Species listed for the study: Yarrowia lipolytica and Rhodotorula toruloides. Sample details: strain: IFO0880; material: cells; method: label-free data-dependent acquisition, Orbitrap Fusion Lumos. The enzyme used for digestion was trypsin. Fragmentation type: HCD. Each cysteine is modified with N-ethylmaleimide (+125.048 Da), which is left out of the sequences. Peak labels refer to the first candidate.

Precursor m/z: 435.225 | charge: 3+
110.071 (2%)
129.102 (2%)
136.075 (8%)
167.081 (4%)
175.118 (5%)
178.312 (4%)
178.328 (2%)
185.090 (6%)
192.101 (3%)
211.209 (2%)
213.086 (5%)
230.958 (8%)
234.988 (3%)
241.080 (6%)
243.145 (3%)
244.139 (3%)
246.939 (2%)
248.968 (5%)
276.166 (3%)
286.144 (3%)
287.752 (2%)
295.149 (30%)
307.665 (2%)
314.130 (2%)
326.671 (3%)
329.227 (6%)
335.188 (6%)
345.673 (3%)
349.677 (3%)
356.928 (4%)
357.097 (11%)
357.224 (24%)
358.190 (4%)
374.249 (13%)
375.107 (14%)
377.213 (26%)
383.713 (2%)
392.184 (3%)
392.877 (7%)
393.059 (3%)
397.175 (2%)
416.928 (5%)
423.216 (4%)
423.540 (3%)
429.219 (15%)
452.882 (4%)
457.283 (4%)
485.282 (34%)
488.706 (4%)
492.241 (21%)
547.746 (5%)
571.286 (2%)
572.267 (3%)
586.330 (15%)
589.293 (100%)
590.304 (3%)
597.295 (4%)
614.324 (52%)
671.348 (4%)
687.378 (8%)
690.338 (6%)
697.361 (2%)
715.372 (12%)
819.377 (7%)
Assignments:
* 175.12 = y1
* 276.17 = y2
* 377.21 = y3
* 492.24 = y4
* 589.29 = y5
* 295.15 = y5(2+)
* 690.34 = y6
* 345.67 = y6(2+)
* 819.38 = y7
* 244.14 = b2
* 357.22 = b3
* 485.28 = b4
* 243.15 = b4(2+)
* 614.32 = b5
* 307.67 = b5(2+)
* 715.37 = b6
* 358.19 = b6(2+)
* 571.29 = y5-H2O
* 572.27 = y5-NH3
* 286.14 = y5-H2O(2+)
* 597.30 = b5-NH3
* 697.36 = b6-H2O
* 349.68 = b6-NH3(2+)
* 329.23 = a3
* 586.33 = a5
* 687.38 = a6
* 429.22 = precursor-H2O(3+)
* 185.09 = int. PD-CO
* 213.09 = int. PD
Leading candidate: RSLQETPDTTR
Confidence in the match: confident
Intensity explained: 72%
Protein: BY PROTMAP: gi|472584498|gb|EMS22092.1| MFS transporter, siderophore-iron:H+ symporter [Rhodosporidium toruloides NP11] gi|647395161|emb|CDR36381.1| RHTO0S02e01376g1_1 [Rhodosporidium toruloides] (FGENESH: predicted gene_17.118, A0A0K3CP58)
Location: 23-33
Species: Rhodotorula toruloides
Neutral mass: 1302.653 Da
Residues the ladder does not order: R1-S2